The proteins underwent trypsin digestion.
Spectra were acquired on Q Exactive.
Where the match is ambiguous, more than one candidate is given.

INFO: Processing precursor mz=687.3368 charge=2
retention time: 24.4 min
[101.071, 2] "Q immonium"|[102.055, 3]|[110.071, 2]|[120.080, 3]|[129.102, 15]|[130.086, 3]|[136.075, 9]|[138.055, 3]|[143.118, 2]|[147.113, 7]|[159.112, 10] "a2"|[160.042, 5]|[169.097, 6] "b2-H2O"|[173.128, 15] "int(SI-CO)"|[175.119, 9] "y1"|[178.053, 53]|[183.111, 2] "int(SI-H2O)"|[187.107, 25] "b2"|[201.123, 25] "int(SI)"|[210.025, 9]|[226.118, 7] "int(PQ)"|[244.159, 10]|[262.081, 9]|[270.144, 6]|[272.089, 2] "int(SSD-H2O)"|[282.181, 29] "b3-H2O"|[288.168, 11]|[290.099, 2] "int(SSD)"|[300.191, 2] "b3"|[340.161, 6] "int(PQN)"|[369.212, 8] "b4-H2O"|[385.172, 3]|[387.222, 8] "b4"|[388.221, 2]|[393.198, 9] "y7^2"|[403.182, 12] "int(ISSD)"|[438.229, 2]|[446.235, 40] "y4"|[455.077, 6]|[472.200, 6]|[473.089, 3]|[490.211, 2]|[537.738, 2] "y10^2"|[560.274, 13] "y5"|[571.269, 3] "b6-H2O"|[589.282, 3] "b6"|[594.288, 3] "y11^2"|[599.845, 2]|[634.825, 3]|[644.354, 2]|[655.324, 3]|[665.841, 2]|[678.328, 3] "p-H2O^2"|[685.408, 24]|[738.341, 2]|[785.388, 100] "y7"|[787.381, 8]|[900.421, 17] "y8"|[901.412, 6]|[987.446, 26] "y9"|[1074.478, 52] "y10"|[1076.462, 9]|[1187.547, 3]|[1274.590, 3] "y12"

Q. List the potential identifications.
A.
1. VSISSDPQNPSSR | confident

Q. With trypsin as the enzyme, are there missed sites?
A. Missed sites: 0.